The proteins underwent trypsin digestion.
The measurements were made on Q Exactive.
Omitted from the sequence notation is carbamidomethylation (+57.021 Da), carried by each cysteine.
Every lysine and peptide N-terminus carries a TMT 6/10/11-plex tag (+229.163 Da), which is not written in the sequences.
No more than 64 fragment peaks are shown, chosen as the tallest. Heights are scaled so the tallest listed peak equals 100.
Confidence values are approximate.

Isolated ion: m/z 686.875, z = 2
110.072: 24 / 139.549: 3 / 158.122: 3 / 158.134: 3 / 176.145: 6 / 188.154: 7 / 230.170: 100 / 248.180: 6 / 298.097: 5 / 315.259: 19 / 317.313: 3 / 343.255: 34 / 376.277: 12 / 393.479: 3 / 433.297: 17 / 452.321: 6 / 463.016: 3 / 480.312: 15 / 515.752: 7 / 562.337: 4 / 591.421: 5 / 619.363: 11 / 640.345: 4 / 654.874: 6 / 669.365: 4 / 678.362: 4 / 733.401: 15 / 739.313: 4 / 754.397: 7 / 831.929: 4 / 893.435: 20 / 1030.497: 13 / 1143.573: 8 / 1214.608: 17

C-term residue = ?
The residue is lysine (K).

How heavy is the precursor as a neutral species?
1371.735 Da, calculated as (m/z − 1.00728) × 2.

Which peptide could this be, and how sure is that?
  LHCNGEGK 0.99

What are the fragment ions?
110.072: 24 [H immonium] / 139.549: 3 [?] / 158.122: 3 [?] / 158.134: 3 [?] / 176.145: 6 [?] / 188.154: 7 [?] / 230.170: 100 [cleaved tag] / 248.180: 6 [?] / 298.097: 5 [internal-HC] / 315.259: 19 [a1+] / 317.313: 3 [?] / 343.255: 34 [b1+] / 376.277: 12 [y1+] / 393.479: 3 [?] / 433.297: 17 [y2+] / 452.321: 6 [a2+] / 463.016: 3 [?] / 480.312: 15 [b2+] / 515.752: 7 [y7++] / 562.337: 4 [y3+] / 591.421: 5 [?] / 619.363: 11 [y4+] / 640.345: 4 [b3+] / 654.874: 6 [?] / 669.365: 4 [?] / 678.362: 4 [prec-NH3++] / 733.401: 15 [y5+] / 739.313: 4 [?] / 754.397: 7 [b4+] / 831.929: 4 [?] / 893.435: 20 [y6+] / 1030.497: 13 [y7+] / 1143.573: 8 [?] / 1214.608: 17 [?]

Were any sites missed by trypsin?
No site was missed.